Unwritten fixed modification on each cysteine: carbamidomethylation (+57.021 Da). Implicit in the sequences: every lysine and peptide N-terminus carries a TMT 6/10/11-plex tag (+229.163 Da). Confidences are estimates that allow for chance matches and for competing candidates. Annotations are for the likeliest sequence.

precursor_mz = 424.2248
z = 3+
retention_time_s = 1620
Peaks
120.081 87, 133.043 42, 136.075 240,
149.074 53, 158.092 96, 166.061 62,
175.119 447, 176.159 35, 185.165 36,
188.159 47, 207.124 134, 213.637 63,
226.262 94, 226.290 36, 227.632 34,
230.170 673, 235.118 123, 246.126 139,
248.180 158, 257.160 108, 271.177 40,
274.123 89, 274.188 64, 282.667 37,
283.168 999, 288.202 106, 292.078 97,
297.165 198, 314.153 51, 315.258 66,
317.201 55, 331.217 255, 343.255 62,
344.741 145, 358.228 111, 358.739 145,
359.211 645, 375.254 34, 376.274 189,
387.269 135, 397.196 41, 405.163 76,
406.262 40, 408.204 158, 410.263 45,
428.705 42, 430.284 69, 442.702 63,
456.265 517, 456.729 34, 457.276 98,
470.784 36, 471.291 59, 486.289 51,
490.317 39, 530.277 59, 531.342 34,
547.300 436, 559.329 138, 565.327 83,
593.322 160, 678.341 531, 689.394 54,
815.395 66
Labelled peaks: 175.119 y1 +R, 274.188 y2 +V, 387.269 y3 +L, 547.300 y4 +C, 678.341 y5 +M, 815.395 y6 +H, 408.204 y6^2, 456.729 y7^2 +P, 359.211 b1 +E, 456.265 b2 +P, 593.322 b3 +H, 297.165 b3^2, 442.702 b5^2 +MC, 158.092 y1-NH3, 257.160 y2-NH3, 530.277 y4-NH3, 331.217 a1, 565.327 a3, 207.124 internal-PH-CO, 235.118 internal-PH, 246.126 internal-CL-CO, 274.123 internal-CL, 292.078 internal-MC, 405.163 internal-MCL, 133.043 C(cam) immonium, 230.170 whole tag
Shortlist:
#1 EPHMCLVR, secure
Formula: C51[13C]4H92N15[15N]O14S2
Theoretical neutral mass: 1269.6525 Da
Precursor error: +0.1 ppm
Share of listed intensity explained: 59%
Bonds covered: 7 of 7
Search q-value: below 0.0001
From protein: WD repeat-containing protein 43 (WDR43, Q15061)
Protein positions: 368-375
Species: Homo sapiens
Measured neutral mass: 1269.653 Da
Residues the ladder does not order: none

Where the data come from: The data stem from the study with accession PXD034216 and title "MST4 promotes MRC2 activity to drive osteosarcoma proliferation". The analysed material came from Homo sapiens. Protein digestion was performed with trypsin. Fragmentation: HCD; instrument: Orbitrap Fusion.